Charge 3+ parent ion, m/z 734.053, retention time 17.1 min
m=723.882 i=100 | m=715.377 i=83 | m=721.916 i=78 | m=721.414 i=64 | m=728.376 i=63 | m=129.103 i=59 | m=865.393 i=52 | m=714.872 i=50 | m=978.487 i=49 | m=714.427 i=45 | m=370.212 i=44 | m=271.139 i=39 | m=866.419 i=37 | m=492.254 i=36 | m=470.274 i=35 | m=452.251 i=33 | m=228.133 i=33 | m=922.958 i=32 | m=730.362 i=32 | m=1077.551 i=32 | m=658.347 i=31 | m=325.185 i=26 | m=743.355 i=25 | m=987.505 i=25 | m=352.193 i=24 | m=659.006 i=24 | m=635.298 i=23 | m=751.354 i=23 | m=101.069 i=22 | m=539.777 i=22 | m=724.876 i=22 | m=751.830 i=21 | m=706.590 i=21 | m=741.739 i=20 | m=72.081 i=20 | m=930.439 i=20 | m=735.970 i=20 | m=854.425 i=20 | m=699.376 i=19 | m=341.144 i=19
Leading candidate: NLKIETNPCREETEIVVGR [60%]
Precursor neutral mass: 2199.137 Da
Peaks accounted for: 72.08 V immonium, 228.13 b_2, 658.35 y_17 3+, 728.38 precursor-NH3 3+, 866.42 y_15 2+, 922.96 y_16 2+, 978.49 y_17-NH3 2+

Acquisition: Enzyme: trypsin. Which fragmentation method? CID.